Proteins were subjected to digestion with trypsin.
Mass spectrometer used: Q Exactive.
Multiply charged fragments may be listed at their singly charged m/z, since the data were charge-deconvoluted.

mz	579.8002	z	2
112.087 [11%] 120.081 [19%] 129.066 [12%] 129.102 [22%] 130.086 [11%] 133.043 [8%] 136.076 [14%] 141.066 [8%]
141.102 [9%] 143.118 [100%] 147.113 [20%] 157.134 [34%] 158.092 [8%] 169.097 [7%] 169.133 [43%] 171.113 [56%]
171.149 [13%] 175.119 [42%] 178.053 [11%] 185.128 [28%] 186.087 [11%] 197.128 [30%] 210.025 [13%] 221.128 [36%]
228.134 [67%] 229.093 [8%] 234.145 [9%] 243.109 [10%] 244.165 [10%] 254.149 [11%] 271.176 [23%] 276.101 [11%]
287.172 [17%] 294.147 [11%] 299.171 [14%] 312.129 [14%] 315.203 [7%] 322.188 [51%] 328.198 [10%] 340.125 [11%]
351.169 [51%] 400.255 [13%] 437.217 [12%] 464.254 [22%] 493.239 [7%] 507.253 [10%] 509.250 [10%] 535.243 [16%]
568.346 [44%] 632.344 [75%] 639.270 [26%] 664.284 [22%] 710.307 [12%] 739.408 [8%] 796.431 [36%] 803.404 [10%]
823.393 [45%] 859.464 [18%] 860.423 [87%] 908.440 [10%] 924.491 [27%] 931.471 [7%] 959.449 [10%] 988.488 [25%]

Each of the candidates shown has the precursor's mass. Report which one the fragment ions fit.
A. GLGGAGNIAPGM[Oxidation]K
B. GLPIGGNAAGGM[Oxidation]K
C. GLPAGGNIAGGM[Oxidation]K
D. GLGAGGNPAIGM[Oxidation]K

Answer: D
The number of matched b and y ions is 9 for A, 5 for B, 5 for C and 12 for D.

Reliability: secure
Peak labels:
- 129.10: y1-H2O
- 130.09: y1-NH3
- 143.12: a2
- 147.11: y1
- 171.11: b2
- 186.09: int GAG
- 228.13: b3
- 229.09: int GGN
- 243.11: int GAGG
- 271.18: a4
- 287.17: y3-CH4SO
- 294.15: y2
- 299.17: b4
- 351.17: y3
- 400.26: y4-CH4SO
- 464.25: y4
- 509.25: b7-H2O
- 568.35: y6-CH4SO
- 632.34: y6
- 739.41: y8-CH4SO
- 796.43: y9-CH4SO
- 803.40: y8
- 860.42: y9
- 924.49: y11-CH4SO
- 931.47: y10
- 988.49: y11